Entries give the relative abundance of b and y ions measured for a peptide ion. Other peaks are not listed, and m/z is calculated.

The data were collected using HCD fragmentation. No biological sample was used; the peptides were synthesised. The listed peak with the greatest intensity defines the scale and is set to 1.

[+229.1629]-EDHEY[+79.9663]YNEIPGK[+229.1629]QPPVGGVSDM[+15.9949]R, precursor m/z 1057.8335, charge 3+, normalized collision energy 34
175.119:0.16 "y(1)+"; 322.154:0.89 "y(2)+"; 359.213:0.21 "b(1)+"; 370.674:0.04 "b(4)++"; 437.181:0.03 "y(3)+"
474.240:1.00 "b(2)+"; 492.189:0.12 "b(5)++"; 515.753:0.08 "y(10)++"; 573.721:0.10 "b(6)++"; 611.299:0.19 "b(3)+"
630.742:0.26 "b(7)++"; 680.303:0.02 "y(6)+"; 695.263:0.51 "b(8)++"; 737.325:0.07 "y(7)+"; 740.341:0.18 "b(4)+"
751.806:0.03 "b(9)++"; 758.411:0.03 "y(12)++"; 835.448:0.49 "y(14)++"; 891.990:0.08 "y(15)++"; 983.371:0.08 "b(5)+"
1007.472:0.18 "b(12)++"; 1030.499:0.44 "y(10)+"; 1071.501:0.30 "b(13)++"; 1146.434:0.03 "b(6)+"; 1218.088:0.02 "b(16)++"
1260.477:0.03 "b(7)+"; 1389.520:0.12 "b(8)+"; 1425.673:0.07 "b(21)++"; 1502.604:0.13 "b(9)+"

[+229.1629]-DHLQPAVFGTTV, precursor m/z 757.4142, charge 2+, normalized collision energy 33
219.134:0.15 "y(2)+"; 320.182:0.03 "y(3)+"; 345.197:0.05 "b(1)+"; 446.248:0.96 "b(6)++"; 482.256:0.12 "b(2)+"
495.782:0.46 "b(7)++"; 524.271:0.07 "y(5)+"; 569.316:0.10 "b(8)++"; 595.340:0.26 "b(3)+"; 597.827:0.12 "b(9)++"
623.340:0.01 "y(6)+"; 648.351:0.02 "b(10)++"; 723.399:1.00 "b(4)+"; 791.430:0.06 "y(8)+"; 820.451:0.01 "b(5)+"
891.489:0.20 "b(6)+"; 990.557:0.32 "b(7)+"; 1137.625:0.07 "b(8)+"; 1194.647:0.05 "b(9)+"; 1295.695:0.01 "b(10)+"

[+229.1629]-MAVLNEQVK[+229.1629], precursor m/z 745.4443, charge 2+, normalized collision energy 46
361.211:0.79 "b(1)+"; 376.276:0.27 "y(1)+"; 432.248:1.00 "b(2)+"; 475.344:0.12 "y(2)+"; 531.316:0.49 "b(3)+"
603.403:0.04 "y(3)+"; 644.400:0.17 "b(4)+"; 732.445:0.03 "y(4)+"; 758.443:0.12 "b(5)+"; 846.488:0.03 "y(5)+"
887.486:0.06 "b(6)+"; 959.572:0.02 "y(6)+"; 1015.544:0.01 "b(7)+"

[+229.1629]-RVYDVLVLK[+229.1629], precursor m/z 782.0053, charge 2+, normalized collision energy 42
376.276:0.91 "y(1)+"; 382.219:0.13 "b(4)++"; 386.271:0.38 "b(1)+"; 485.340:0.08 "b(2)+"; 489.360:0.40 "y(2)+"
588.428:0.13 "y(3)+"; 648.403:0.13 "b(3)+"; 701.512:0.16 "y(4)+"; 763.430:1.00 "b(4)+"; 800.581:0.21 "y(5)+"
862.498:0.09 "b(5)+"; 975.582:0.14 "b(6)+"; 1074.651:0.08 "b(7)+"

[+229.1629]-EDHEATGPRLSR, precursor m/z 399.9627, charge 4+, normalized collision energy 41
175.119:0.31 "y(1)+"; 262.151:0.13 "y(2)+"; 306.153:0.14 "b(3)++"; 314.698:0.03 "y(5)++"; 343.209:0.06 "y(6)++"
359.213:0.24 "b(1)+"; 370.674:0.12 "b(4)++"; 375.235:0.16 "y(3)+"; 393.733:0.10 "y(7)++"; 406.193:0.04 "b(5)++"
429.251:0.23 "y(8)++"; 474.240:1.00 "b(2)+"; 493.773:0.15 "y(9)++"; 562.302:0.02 "y(10)++"; 611.299:0.06 "b(3)+"
740.341:0.02 "b(4)+"

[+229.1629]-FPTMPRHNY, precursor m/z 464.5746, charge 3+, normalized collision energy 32
182.081:0.20 "y(1)+"; 296.124:0.04 "y(2)+"; 343.672:0.08 "y(5)++"; 377.239:0.75 "b(1)+"; 409.192:0.03 "y(6)++"
433.183:0.05 "y(3)+"; 474.291:0.05 "b(2)+"; 480.270:0.43 "b(6)++"; 548.800:0.33 "b(7)++"; 575.339:0.88 "b(3)+"
589.284:0.05 "y(4)+"; 605.821:0.19 "b(8)++"; 686.337:1.00 "y(5)+"; 706.380:0.16 "b(4)+"; 817.377:0.12 "y(6)+"
918.425:0.03 "y(7)+"; 959.533:0.06 "b(6)+"

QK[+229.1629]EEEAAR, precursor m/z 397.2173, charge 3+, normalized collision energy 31
175.119:0.88 "y(1)+"; 243.666:0.07 "b(2)++"; 246.156:0.53 "y(2)+"; 308.187:0.10 "b(3)++"; 317.193:1.00 "y(3)+"
446.236:1.00 "y(4)+"; 486.324:0.23 "b(2)+"; 508.267:0.09 "b(7)++"; 531.293:0.42 "y(7)++"; 575.278:0.53 "y(5)+"
704.321:0.64 "y(6)+"